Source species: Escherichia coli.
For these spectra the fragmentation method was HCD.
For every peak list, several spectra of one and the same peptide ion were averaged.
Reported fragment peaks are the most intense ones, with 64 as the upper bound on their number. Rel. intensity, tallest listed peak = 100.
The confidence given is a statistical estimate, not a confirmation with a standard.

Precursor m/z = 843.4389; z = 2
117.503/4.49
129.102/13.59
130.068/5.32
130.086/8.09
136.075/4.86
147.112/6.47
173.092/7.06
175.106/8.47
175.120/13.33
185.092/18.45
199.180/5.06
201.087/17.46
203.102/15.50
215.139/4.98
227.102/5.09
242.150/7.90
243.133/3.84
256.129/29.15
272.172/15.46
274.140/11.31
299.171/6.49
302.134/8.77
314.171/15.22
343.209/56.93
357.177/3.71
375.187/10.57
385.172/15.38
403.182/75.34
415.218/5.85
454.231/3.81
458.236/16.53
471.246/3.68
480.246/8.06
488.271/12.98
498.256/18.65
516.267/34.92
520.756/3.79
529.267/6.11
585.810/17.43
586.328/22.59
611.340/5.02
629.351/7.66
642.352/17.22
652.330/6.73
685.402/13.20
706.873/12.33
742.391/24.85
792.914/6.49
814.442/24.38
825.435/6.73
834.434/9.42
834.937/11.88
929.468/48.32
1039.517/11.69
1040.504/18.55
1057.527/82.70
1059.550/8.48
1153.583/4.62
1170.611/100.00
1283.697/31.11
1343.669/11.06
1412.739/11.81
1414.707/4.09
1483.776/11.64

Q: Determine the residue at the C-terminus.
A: The residue is arginine (R).

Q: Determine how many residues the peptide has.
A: Its length is 15 residues.

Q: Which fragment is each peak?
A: 175.120 [y1 +R], 272.172 [y2 +P], 343.209 [y3 +A], 458.236 [y4 +D], 586.328 [y5 +K], 685.402 [y6 +V], 814.442 [y7 +E], 929.468 [y8 +D], 1057.527 [y9 +Q], 529.267 [y9++], 1170.611 [y10 +I], 585.810 [y10++], 1283.697 [y11 +I], 642.352 [y11++], 1412.739 [y12 +E], 706.873 [y12++], 1483.776 [y13 +A], 742.391 [y13++], 792.914 [y14++ +T], 203.102 [b2 +TT], 274.140 [b3 +A], 403.182 [b4 +E], 516.267 [b5 +I], 629.351 [b6 +I], 1343.669 [b12], 1414.707 [b13 +A], 1039.517 [y9-H2O], 1040.504 [y9-NH3], 520.756 [y9-NH3++], 1153.583 [y10-NH3], 185.092 [b2-H2O], 256.129 [b3-H2O], 385.172 [b4-H2O], 498.256 [b5-H2O], 611.340 [b6-H2O], 175.106 [a2], 375.187 [a4], 488.271 [a5], 834.434 [parent-H2O++], 173.092 [internal TA], 201.087 [internal AE], 215.139 [internal EI-CO], 242.150 [internal IQ], 243.133 [internal EI], 302.134 [internal TAE], 314.171 [internal AEI], 357.177 [internal IQD], 415.218 [internal TAEI], 834.937 [parent-H2O++ isotope]

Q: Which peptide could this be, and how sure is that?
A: TTAEIIQDEVKDAPR 99%

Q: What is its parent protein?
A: ABC transporter ATP-binding protein ModF (modF, P31060), residues 101 to 115.